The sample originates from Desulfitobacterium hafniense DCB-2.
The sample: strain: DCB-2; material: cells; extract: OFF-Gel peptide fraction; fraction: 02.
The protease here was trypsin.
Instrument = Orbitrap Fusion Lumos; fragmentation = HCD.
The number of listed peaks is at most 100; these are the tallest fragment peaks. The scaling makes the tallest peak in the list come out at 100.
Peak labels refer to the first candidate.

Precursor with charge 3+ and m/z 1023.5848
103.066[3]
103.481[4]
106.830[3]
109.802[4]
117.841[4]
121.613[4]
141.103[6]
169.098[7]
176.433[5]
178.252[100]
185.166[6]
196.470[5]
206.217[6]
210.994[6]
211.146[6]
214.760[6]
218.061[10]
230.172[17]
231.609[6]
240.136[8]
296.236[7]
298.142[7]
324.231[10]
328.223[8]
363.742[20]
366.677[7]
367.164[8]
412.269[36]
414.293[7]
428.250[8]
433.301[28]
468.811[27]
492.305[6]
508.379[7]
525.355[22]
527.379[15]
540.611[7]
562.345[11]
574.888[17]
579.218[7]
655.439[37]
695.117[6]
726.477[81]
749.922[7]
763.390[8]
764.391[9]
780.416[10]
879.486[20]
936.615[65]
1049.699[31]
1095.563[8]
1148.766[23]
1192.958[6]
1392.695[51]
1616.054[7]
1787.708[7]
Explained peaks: 433.30 [y(2) +GK[TMT6plex]] | 562.35 [y(3) +E] | 780.42 [y(4) +W[Dioxidation]] | 879.49 [y(5) +V] | 1095.56 [y(7) +SE] | 1392.70 [y(10) +PAE] | 414.29 [b(2) +[TMT6plex]-AL] | 527.38 [b(3) +L] | 655.44 [b(4) +Q] | 726.48 [b(5) +A] | 936.62 [b(7) +PL] | 1049.70 [b(8) +I] | 1148.77 [b(9) +V] | 763.39 [y(4)-17] | 141.10 [AP-28 internal] | 169.10 [AP internal] | 211.15 [PL internal] | 218.06 [C[Carbamidomethyl]G internal] | 298.14 [PAE internal] | 324.23 [PLI internal] | 230.17 [intact tag]
Top candidate: [TMT6plex]-ALLQAPLIVVLC[Carbamidomethyl]GVPAESEVW[Dioxidation]EGK[TMT6plex]
Confidence: 0.90
Calculated mass: 3067.7033 Da | Backbone bonds with an ion: 13 of 23 | Organism: Desulfitobacterium hafniense | Observed mass: 3067.733 Da | Order not fixed by the main ion series: A1-L2, P6-L7, V10-V14, P15-E17, S18-E19, G23-K24